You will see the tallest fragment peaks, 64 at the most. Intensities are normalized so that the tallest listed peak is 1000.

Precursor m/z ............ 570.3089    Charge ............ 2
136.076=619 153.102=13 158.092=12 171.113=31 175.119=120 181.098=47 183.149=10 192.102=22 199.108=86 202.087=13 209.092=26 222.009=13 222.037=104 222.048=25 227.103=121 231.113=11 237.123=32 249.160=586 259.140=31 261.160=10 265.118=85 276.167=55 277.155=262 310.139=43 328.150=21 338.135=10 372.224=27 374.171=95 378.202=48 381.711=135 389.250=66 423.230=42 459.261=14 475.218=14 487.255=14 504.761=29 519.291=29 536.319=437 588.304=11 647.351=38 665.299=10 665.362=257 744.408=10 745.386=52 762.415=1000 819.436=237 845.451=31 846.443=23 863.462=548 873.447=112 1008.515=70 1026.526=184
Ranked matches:
- IYTPEFLTR 0.99
Modifications: none | Molecular formula: C54H82N12O15 | Calculated monoisotopic mass: 1138.6023 Da | Mass error: +0.9 ppm | Bond coverage: 8 of 8 | Protein: NADP-dependent oxidoreductase domain-containing protein (KK1_035555, A0A151RKD6) | Residues: 278-286 | Organism: Cajanus cajan
Ions assigned:
136.076  Imm-Y
158.092  y(1)-NH3
171.113  internal-TP-CO
175.119  y(1)
181.098  internal-TP-H2O
199.108  internal-TP
209.092  internal-PE-H2O
227.103  internal-PE
237.123  internal-YT-CO
249.160  a(2)
261.160  internal-FL
265.118  internal-YT
276.167  y(2)
277.155  b(2)
310.139  internal-TPE-H2O
328.150  internal-TPE
372.224  y(3)-NH3
374.171  internal-PEF
378.202  b(3)
381.711  y(6) 2+
389.250  y(3)
423.230  y(7)-H2O 2+
475.218  internal-TPEF
487.255  internal-PEFL
504.761  y(8)-H2O 2+
519.291  y(4)-NH3
536.319  y(4)
588.304  internal-PEFLT
647.351  y(5)-H2O
665.362  y(5)
744.408  y(6)-H2O
745.386  y(6)-NH3
762.415  y(6)
845.451  y(7)-H2O
846.443  b(7)-H2O
863.462  y(7)
1008.515  y(8)-H2O
1026.526  y(8)

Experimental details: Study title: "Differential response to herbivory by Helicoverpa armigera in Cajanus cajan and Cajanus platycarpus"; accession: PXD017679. The sample is from Cajanus cajan. The sample: material: leaf. Protein digestion was performed with trypsin. These spectra were measured on Q Exactive HF.